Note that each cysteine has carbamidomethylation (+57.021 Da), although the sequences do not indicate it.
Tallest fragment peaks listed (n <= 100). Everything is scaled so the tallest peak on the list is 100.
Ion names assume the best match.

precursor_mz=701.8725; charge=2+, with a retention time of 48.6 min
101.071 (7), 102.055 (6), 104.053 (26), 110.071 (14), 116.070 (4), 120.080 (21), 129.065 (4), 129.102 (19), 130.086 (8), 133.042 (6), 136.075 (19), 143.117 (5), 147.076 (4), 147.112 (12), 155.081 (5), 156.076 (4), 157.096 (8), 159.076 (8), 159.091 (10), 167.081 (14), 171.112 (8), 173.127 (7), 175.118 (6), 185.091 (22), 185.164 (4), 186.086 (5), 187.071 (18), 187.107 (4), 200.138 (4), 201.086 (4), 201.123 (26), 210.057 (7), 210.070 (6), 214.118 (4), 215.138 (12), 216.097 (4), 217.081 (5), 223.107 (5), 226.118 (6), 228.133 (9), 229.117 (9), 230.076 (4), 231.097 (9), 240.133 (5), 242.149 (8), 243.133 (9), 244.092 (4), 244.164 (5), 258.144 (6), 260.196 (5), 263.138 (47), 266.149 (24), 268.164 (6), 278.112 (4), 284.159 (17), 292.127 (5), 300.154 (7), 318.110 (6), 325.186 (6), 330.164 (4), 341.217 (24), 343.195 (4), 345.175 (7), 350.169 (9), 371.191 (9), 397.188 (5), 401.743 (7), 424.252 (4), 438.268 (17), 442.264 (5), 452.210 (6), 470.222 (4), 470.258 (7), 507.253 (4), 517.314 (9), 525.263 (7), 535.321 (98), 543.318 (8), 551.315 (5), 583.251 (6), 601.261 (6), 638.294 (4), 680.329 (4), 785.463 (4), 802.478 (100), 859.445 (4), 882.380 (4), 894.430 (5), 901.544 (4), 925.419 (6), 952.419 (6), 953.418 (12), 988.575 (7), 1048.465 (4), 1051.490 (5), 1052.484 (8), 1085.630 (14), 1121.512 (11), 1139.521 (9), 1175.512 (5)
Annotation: immonium E = 102.06 | immonium M = 104.05 | y1-H2O = 129.10 | y1-NH3 = 130.09 | y1 = 147.11 | a2 = 159.08 | b2 = 187.07 | y2 = 244.16 | internal PSV-H2O = 266.15 | internal PGI = 268.16 | internal PSV = 284.16 | b3 = 318.11 | y3 = 341.22 | y8 2+ = 401.74 | y4 = 438.27 | y5 = 535.32 | y11 2+ = 543.32 | internal PSVPGI = 551.32 | b6-H2O = 583.25 | b6 = 601.26 | y8 = 802.48 | y9 = 901.54 | y10 = 988.58 | y11 = 1085.63
Proposed peptides: {"GEMPSVPGIPPPPK": "high, 99%"}
Modifications: none
Calculated monoisotopic mass: 1401.7326 Da
Precursor mass error: -1.5 ppm
Bonds covered: 10 of 13
Observed mass: 1401.730 Da
Cleavage: one end was not made by the enzyme

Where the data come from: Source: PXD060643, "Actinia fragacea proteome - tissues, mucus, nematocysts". Species sampled: Actinia fragacea. Recorded for this sample: extract: SDT buffer protein extract, trypsin digest. Peptides were generated by digestion with trypsin. Mass spectrometer Q Exactive HF, fragmentation HCD.